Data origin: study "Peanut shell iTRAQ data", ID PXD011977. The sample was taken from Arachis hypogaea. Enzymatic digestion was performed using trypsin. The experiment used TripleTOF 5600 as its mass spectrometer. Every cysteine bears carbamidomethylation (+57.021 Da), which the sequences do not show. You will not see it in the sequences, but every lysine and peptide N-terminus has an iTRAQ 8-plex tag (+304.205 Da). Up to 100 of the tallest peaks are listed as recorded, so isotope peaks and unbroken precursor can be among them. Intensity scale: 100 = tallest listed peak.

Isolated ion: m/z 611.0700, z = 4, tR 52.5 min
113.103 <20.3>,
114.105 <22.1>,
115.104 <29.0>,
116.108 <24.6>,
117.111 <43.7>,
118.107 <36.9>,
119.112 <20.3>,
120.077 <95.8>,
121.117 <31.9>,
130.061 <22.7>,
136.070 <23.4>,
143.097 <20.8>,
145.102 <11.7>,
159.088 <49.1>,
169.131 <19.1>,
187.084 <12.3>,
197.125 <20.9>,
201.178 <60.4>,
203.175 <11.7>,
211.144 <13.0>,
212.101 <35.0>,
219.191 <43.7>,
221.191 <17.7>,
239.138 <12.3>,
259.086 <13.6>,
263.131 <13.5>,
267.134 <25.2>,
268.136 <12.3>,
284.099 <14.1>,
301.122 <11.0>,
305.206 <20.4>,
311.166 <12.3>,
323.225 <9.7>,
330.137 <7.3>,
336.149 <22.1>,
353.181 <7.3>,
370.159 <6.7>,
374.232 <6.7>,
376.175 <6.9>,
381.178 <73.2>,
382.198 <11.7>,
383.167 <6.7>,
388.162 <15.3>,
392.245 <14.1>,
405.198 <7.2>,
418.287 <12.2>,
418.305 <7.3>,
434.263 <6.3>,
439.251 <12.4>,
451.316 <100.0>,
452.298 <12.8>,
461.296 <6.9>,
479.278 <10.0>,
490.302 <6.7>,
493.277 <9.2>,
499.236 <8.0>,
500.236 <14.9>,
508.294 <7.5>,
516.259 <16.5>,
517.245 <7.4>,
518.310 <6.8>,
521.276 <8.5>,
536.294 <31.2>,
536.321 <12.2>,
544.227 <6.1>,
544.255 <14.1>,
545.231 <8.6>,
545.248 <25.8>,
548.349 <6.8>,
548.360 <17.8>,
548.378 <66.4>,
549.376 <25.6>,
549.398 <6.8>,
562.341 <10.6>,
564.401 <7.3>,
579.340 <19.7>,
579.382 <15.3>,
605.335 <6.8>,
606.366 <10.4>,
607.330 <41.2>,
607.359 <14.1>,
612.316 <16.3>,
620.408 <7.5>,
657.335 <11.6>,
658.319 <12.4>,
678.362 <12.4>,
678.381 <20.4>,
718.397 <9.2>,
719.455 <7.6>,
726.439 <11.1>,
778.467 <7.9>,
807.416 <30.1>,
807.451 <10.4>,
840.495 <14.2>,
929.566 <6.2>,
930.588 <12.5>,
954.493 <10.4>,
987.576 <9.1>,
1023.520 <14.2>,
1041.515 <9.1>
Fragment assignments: y1 +K 451.316; y2 +Q 579.382; y3 +F 726.439; y4 +N 840.495; y5 +F 987.576; b1 +S 392.245; b2 +S 479.278; b3 +G 536.294; b4 +A 607.330; b5 +A 678.381; b6 +E 807.416; b7 +F 954.493; b8 +S 1041.515; y2-NH3 562.341; b8-H2O 1023.520; a3 508.294; a4 579.340; internal SWN 388.162; tag reporter 113.103; tag reporter 114.105; tag reporter 115.104; tag reporter 116.108; tag reporter 117.111; tag reporter 118.107; tag reporter 119.112; tag reporter 121.117
Putative peptide: SSGAAEFSWNIFNFQK
Match confidence: 0.99
Modifications: only the fixed ones
Elemental formula: C99[13C]14H165N27[15N]2O31
Calculated monoisotopic mass: 2440.2637 Da
Bonds covered: 13 of 15
Measured neutral mass: 2440.251 Da